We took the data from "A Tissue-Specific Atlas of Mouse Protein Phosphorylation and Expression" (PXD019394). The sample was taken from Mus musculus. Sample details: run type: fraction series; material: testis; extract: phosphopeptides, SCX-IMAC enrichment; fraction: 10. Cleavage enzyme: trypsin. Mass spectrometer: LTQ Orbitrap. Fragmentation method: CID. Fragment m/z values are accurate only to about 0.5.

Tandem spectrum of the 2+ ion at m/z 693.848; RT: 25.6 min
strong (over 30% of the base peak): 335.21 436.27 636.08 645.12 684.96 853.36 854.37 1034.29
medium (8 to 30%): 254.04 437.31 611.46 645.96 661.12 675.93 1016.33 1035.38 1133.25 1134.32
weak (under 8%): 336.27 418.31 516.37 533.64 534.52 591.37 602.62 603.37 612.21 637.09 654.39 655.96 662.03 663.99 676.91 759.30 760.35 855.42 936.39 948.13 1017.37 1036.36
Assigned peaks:
853.36 y8
1034.29 y9
1133.25 y10
254.04 b2
936.39 y9-H3PO4
335.21 b3-H2O
436.27 b4-H3PO4
603.37 a5
1016.33 y9-H2O or a9
645.12 precursor-H3PO4 2+
684.96 precursor-H2O 2+
437.31 b4-H3PO4 isotope
854.37 y8 isotope
1134.32 y10 isotope
Proposed peptides:
  RPVT[Phospho]PPSQTPAR, probability 85%
  something unlisted, probability 15%
PTMs: phosphorylation on T4
Share of listed intensity explained: 73%
Bond coverage: 3 of 11
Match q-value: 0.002
Protein's organism: Mus musculus
Precursor neutral mass: 1385.681 Da
Order not fixed by the main ion series: R1-P2, P5-R12